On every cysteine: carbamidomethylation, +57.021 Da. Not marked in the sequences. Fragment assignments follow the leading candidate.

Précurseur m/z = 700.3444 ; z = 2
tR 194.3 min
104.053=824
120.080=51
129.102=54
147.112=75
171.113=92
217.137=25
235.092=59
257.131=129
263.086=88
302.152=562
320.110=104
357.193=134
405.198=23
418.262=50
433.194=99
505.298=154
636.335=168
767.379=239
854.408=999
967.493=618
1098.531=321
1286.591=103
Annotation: 147.112 [y1+ +K] | 418.262 [y4+ +GTI] | 505.298 [y5+ +S] | 636.335 [y6+ +M] | 767.379 [y7+ +M] | 854.408 [y8+ +S] | 967.493 [y9+ +L] | 1098.531 [y10+ +M] | 1286.591 [y12+ +GM] | 171.113 [b2+ +LG] | 302.152 [b3+ +M] | 433.194 [b4+ +M] | 129.102 [y1-H2O+] | 405.198 [a4+] | 235.092 [MM-CO internal] | 263.086 [MM internal] | 320.110 [GMM internal] | 104.053 [immonium M]
Match: LGMMLSMMSGTIK 0.99
PTMs: none | Molecular formula: C58H106N14O17S4 | Calculated mass: 1398.6743 Da | Share of listed intensity explained: 93% | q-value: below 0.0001 | Protein: Polyhydroxyalkanoic acid system protein (PP_5010, Q88D18) | Protein positions: 87-99 | Protein's organism: Pseudomonas putida | Measured neutral mass: 1398.674 Da | Order taken from the database: G10-I12

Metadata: The sample derives from Pseudomonas putida KT2440. Recorded for this sample: strain: PaW85 (KT2440 isogenic); material: whole cells; genotype: wild type; medium: M9 glucose + casamino acids; time: mid-log phase. Protease used: trypsin. Acquired on LTQ Orbitrap XL.